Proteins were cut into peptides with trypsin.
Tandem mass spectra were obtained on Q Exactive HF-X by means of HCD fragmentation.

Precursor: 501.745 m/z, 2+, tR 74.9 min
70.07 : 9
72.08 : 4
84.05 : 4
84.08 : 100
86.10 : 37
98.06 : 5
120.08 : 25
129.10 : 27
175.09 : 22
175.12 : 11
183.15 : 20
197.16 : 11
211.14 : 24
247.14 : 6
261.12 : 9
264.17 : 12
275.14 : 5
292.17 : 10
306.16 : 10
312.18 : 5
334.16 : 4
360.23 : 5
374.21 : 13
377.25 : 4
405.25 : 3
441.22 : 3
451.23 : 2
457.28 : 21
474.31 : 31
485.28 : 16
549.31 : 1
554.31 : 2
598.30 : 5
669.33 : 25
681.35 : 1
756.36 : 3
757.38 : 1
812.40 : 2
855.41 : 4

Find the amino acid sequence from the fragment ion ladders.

Precursor m/z = 501.745, charge = 2+, neutral mass = 1001.475 Da.

y ions, from the C-terminus, starting at water plus a proton (19.018):
y1 175.12: +156.10 = R
y3 451.23: +276.11 = tentatively E + F, order unknown
y4 598.30: +147.07 = F
y5 669.33: +71.03 = A
y6 855.41: +186.08 = W
Difference between MH+ and the last y ion: 147.07 = F

Sequence with mass gaps: FWAF[gap 276.11]R.

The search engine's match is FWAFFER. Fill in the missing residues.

276.11 = FE (calculated 276.111)
Whole peptide: calculated 1001.476 Da, measured 1001.475.

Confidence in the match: almost certain
Labelled peaks:
y1: 175.12
y3: 451.23
y4: 598.30
y5: 669.33
y6: 855.41
b2: 334.16
a2: 306.16
imm. E-H2O: 84.05
imm. F: 120.08